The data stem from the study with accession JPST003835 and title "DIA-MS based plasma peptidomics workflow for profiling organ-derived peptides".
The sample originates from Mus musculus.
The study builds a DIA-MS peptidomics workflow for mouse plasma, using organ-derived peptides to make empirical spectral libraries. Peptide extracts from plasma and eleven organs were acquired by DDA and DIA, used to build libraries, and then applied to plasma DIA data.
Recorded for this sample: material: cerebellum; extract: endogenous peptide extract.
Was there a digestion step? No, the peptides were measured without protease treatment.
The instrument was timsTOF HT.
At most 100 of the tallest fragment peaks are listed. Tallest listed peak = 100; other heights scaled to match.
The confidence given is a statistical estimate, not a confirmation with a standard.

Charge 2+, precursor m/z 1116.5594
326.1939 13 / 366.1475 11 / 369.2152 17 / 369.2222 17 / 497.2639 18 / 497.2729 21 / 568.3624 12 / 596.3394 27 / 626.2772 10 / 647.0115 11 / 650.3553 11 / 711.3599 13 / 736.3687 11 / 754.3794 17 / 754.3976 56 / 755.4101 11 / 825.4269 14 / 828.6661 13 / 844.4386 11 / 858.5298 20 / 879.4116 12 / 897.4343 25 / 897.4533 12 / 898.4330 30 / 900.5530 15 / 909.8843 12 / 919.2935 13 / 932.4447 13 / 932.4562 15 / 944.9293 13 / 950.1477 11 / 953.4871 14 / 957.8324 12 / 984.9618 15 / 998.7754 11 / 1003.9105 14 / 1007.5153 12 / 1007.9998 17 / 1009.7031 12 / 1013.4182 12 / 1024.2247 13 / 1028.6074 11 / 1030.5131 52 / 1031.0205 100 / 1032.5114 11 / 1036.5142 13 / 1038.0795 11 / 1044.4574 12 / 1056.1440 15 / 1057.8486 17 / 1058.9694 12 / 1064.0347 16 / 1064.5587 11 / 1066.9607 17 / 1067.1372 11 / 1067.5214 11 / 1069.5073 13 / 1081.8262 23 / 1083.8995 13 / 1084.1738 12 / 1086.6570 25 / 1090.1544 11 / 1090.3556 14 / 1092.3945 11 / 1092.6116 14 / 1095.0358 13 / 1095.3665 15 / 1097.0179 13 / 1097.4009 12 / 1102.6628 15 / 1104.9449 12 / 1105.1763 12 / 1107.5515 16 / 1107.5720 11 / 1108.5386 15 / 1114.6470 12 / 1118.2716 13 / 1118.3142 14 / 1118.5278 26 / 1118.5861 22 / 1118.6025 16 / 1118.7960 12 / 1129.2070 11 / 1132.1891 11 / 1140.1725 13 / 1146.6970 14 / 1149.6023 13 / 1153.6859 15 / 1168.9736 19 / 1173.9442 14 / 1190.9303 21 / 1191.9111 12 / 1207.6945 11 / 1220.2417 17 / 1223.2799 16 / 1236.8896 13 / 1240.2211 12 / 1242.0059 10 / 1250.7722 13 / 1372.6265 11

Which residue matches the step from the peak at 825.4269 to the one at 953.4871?
The gap amounts to 128.0602; the matching residue is glutamine (Q) at residue mass 128.0586.

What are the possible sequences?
{"ATPVQVDGEPWVQAPGHMIIS": "99%"}

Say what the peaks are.
754.3976 = y7, 825.4269 = y8, 953.4871 = y9, 932.4562 = y17++, 1030.5131 = y19++, 369.2152 = b4, 497.2729 = b5, 596.3394 = b6, 711.3599 = b7, 897.4343 = b9, 1007.5153 = b19++, 1064.0347 = b20++, 736.3687 = y7-H2O, 879.4116 = b9-H2O, 1107.5515 = prec-H2O++, 1031.0205 = y19++ isotope

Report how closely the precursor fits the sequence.
Calculation gives m/z 1116.5595, hence an error of -0.1 ppm.

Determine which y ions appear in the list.
y7, y8, y9, y17 and y19.